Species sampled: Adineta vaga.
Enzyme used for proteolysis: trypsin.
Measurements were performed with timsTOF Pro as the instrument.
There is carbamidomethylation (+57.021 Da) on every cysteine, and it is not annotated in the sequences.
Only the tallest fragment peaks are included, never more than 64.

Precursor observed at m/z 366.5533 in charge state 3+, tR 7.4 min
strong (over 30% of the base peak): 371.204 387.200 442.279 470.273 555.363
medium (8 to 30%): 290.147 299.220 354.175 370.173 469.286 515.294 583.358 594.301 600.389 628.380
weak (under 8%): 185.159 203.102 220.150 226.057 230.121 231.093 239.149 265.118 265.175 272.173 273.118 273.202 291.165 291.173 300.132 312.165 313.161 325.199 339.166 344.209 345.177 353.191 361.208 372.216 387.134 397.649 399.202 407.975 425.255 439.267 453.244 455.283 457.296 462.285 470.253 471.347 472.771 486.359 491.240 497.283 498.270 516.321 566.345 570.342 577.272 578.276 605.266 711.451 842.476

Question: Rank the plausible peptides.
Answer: VRDVLKPDR
ID confidence: almost certain, 99%

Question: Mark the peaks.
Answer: 290.147: y2; 387.200: y3; 515.294: y4; 628.380: y5; 842.476: y7; 371.204: b3; 470.273: b4; 583.358: b5; 711.451: b6; 273.118: y2-NH3; 370.173: y3-NH3; 497.283: y4-H2O; 498.270: y4-NH3; 239.149: b2-NH3; 353.191: b3-H2O; 354.175: b3-NH3; 453.244: b4-NH3; 442.279: a4; 555.363: a5

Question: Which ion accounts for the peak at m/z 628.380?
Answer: For m/z 628.380, the assignment is y5: the last 5 residues (LKPDR), charge 1+.

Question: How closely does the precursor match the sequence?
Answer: The error is +2.5 ppm relative to the theoretical m/z of 366.5524.